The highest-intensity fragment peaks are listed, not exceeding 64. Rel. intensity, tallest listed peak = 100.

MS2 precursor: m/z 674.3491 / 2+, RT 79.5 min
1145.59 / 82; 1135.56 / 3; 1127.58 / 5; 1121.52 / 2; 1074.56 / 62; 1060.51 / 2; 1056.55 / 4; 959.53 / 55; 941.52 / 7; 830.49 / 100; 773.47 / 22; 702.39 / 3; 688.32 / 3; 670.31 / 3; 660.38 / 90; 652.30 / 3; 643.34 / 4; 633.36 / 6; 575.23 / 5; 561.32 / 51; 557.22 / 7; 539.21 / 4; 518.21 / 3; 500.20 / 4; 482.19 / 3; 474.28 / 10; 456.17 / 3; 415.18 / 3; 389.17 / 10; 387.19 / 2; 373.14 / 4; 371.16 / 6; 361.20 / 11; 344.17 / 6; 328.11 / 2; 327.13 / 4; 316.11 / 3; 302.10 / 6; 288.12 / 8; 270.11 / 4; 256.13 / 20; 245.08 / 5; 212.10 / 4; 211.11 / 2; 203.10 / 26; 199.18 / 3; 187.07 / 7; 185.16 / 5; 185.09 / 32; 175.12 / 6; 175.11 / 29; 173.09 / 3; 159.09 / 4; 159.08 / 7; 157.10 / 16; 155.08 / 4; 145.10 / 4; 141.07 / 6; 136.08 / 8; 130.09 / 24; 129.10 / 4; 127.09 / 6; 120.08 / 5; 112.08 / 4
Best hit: TTADEGIVSLWR
Certainty: 99%
Competing matches: nothing close
Chemical formula: C59H94N16O20
Error: +0.5 ppm
Intensity explained: 85%
Cleavages seen: 10 of 11
Source protein: ADP/ATP translocase (KIW84_044928, A0A9D5ATK2)
Taxon: Pisum sativum
Annotation: y1 = 175.12, y2 = 361.20, y3 = 474.28, y4 = 561.32, y5 = 660.38, y6 = 773.47, y7 = 830.49, y8 = 959.53, y9 = 1074.56, y10 = 1145.59, b2 = 203.10, b4 = 389.17, b5 = 518.21, b6 = 575.23, b7 = 688.32, y2-NH3 = 344.17, y8-H2O = 941.52, y9-H2O = 1056.55, y10-H2O = 1127.58, b2-H2O = 185.09, b3-H2O = 256.13, b4-H2O = 371.16, b5-H2O = 500.20, b6-H2O = 557.22, b7-H2O = 670.31, a2 = 175.11, internal-TA-CO = 145.10, internal-TA-H2O = 155.08, internal-AD-CO = 159.08, internal-TA = 173.09, internal-AD = 187.07, internal-DE = 245.08, internal-TAD-H2O = 270.11, internal-TAD = 288.12, internal-DEG = 302.10, internal-ADE = 316.11, internal-ADEG = 373.14, imm. W = 159.09

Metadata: Organism(s): Lathyrus oleraceus. Recorded for this sample: material: chloroplast membrane fraction; extract: sucrose gradient membrane fraction, in-gel tryptic digest. Digestion of the proteins employed trypsin. The mass spectrometer was Orbitrap Eclipse.